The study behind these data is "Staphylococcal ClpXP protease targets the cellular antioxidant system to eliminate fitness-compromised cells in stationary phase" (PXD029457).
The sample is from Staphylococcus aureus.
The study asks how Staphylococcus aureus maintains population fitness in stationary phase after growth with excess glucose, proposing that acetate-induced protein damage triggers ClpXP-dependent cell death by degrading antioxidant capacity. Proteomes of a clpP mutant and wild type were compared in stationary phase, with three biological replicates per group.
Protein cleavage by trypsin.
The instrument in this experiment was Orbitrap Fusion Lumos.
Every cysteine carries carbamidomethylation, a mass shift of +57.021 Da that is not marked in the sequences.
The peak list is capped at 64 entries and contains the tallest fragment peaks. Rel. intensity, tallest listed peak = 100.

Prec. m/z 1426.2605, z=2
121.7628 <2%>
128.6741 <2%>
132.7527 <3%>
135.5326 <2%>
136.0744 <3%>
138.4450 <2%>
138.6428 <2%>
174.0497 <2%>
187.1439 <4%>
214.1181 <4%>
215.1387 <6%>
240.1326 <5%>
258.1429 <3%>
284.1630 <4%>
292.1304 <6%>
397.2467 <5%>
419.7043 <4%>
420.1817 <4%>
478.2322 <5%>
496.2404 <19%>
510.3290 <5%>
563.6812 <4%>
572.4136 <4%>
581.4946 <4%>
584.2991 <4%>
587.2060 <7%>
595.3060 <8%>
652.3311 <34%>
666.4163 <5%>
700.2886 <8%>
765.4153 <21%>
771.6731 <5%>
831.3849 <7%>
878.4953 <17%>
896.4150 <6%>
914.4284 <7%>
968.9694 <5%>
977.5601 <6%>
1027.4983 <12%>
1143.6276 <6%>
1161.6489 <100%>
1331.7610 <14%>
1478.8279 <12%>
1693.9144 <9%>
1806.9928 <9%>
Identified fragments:
136.07  imm(Y)
187.14  a2
214.12  internal-GVG
215.14  b2
258.14  y2-18
397.25  b4-18
478.23  y4-18
496.24  y4
510.33  internal-PSVIL
595.31  y5
652.33  y6
765.42  y7
878.50  y8
914.43  b11-18
977.56  y9
1027.50  b12-18
1143.63  y11-18
1161.65  y11
1331.76  y13
1478.83  y14
1693.91  y16
1806.99  y17
Putative peptide: TIISGGGSDGSIINTFGIPSVILGVGYEK
Confidence in the match: probable, 90%
Formula: C128H207N31O42; Precursor mass error: +1.7 ppm; Backbone bonds with an ion: 12 of 28; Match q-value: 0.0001; Stretches of unproven order: T1-I2, I3-I12, N14-T15, G17-I18, P19-S20, G26-K29